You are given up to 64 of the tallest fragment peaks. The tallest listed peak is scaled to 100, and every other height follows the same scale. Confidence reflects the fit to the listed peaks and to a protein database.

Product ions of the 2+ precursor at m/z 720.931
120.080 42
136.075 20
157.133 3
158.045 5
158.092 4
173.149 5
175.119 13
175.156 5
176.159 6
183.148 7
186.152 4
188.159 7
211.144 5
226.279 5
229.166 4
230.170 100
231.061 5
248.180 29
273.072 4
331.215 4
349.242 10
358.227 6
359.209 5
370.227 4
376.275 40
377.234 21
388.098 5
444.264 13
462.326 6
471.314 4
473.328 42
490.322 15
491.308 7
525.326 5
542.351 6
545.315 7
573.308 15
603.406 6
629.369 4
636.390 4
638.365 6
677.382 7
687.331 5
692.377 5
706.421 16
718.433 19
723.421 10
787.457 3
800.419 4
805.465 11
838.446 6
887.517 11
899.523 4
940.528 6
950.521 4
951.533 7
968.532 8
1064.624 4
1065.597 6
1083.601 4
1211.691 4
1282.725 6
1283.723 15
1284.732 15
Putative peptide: (tmt)-LFLSDM(ox)IK(tmt) [70%] / (tmt)-FLLSDM(ox)IK(tmt) [15%] / (tmt)-LFLDSM(ox)IK(tmt) [10%]
Measured neutral mass: 1439.847 Da
Peak assignments, taking the likeliest candidate: cleaved tag = 230.170, imm. F = 120.080, y1 = 376.275, b2 = 490.322, b5 = 805.465, y6 = 951.533, b7 = 1065.597, y5 = 838.446, b3 = 603.406, a2 = 462.326, y3 = 636.390, b5-H2O = 787.457

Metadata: The sample under study is from Homo sapiens. Sample details: strain: SaOS-2; material: osteosarcoma cells; tmt mix: MST4 overexpression and empty vector control, three replicates each. enzyme=trypsin. Instrument = Orbitrap Fusion; fragmentation = HCD.